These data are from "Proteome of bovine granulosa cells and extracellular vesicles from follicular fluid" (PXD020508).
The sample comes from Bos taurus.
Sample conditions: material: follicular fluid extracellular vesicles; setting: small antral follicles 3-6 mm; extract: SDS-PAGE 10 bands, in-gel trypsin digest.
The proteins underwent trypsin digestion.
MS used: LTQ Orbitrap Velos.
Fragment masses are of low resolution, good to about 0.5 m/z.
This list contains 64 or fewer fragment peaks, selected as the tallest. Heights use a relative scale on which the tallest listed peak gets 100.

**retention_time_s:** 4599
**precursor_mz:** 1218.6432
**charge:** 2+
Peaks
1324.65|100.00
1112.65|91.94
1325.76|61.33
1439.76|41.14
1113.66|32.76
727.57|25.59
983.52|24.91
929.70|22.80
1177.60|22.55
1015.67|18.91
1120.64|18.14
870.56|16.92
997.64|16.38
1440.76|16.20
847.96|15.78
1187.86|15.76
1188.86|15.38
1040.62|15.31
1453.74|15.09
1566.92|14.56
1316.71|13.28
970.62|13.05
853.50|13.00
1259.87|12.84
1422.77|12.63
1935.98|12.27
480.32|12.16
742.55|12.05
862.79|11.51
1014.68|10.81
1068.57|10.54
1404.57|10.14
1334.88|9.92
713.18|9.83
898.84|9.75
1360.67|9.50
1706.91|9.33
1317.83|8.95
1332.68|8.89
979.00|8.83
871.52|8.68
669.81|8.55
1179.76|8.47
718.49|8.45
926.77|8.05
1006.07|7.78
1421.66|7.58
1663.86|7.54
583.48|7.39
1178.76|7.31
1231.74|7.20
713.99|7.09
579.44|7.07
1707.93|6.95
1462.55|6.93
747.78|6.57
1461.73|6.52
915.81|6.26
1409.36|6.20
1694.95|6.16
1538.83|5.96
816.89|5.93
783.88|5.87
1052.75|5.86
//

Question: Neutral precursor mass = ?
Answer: Computed: 2435.272 Da. Method: (m/z − 1.00728) × 2.

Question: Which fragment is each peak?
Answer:
  480.32 y4
  579.44 y5 +V
  870.56 y7 +QY
  983.52 y8 +I
  1120.64 y9 +H
  1177.60 y10 +G
  1324.65 y11 +F
  1439.76 y12 +D
  862.79 y15^2 +GAR
  926.77 y16^2 +Q
  997.64 b10
  1112.65 b11 +D
  1316.71 b13 +FG
  1453.74 b14 +H
  727.57 b14^2
  1566.92 b15 +I
  783.88 b15^2
  1694.95 b16 +Q
  847.96 b16^2
  929.70 b17^2 +Y
  1014.68 b19^2 +VA
  1421.66 y12-H2O
  1422.77 y12-NH3
  1706.91 y15-NH3
  1935.98 y17-NH3
  1231.74 a12
  1538.83 a15
  742.55 y6 or a8
  853.50 y7-NH3 or y15-H2O^2
  871.52 y7 isotope
  1113.66 b11 isotope
  1178.76 y10 isotope
  1317.83 b13 isotope
  1325.76 y11 isotope
  1440.76 y12 isotope
  1707.93 y15-NH3 isotope

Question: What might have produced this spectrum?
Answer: VTGIITQGARDFGHIQYVAAYR - 0.99

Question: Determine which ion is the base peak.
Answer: m/z: 1324.65 | Ion: y11 | Description: the last 11 residues (FGHIQYVAAYR), charge 1+